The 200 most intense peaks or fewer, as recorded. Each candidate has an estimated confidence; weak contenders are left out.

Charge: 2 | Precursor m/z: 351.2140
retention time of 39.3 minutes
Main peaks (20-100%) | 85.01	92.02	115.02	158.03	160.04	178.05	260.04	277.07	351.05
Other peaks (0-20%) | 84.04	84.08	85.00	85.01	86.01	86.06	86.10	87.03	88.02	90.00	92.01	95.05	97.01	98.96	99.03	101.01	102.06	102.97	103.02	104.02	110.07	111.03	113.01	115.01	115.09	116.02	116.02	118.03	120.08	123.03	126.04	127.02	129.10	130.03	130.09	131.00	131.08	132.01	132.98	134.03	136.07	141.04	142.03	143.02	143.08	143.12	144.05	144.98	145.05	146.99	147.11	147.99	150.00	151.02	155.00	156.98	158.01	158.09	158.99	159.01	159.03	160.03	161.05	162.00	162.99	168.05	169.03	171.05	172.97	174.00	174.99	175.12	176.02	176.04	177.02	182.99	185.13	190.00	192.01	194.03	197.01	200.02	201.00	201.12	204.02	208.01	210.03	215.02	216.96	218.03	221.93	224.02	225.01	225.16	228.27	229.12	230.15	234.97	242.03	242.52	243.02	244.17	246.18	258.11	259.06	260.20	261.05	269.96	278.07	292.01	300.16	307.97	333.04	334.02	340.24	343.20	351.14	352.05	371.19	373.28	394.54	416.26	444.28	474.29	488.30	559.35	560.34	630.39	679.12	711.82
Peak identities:
imm K-NH3 84.08
imm L/I 86.10
a2 115.09
y1-H2O 129.10
y1-NH3 130.09
b2 143.08
y1 147.11
y2 260.20
y3 373.28
y4 488.30
y5 559.35
y6 630.39
Hits:
* AAADILK (prob. 0.90)
Elemental formula: C31H56N8O10
Calculated mass: 700.4119 Da
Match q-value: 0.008
Measured neutral mass: 700.413 Da

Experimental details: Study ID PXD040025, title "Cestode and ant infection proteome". The sample was prepared from Temnothorax nylanderi. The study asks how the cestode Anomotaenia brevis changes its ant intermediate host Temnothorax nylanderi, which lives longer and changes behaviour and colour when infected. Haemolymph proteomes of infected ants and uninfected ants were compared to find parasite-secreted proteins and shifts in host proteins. Protein digestion was performed with trypsin. The measurements used Q Exactive HF as the mass spectrometer and HCD for fragmentation.